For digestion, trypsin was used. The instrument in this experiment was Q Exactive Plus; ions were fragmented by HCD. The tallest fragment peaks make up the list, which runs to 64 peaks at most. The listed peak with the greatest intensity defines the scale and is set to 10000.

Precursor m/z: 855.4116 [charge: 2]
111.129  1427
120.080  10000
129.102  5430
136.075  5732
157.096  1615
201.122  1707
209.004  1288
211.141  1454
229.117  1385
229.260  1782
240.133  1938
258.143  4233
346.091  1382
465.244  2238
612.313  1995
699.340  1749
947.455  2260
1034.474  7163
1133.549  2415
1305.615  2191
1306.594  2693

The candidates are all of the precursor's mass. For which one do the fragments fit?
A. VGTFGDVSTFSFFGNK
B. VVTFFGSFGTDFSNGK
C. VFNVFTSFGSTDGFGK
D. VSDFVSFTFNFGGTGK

The answer is VGTFGDVSTFSFFGNK, option A.

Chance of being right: 99%
Explained peaks: imm F at 120.080, y9 at 1034.474, a2 at 129.102, b3 at 258.143, y10 at 1133.549, y8 at 947.455, y4 at 465.244, y12 at 1305.615, y5 at 612.313, b3-H2O at 240.133, y6 at 699.340, b2 at 157.096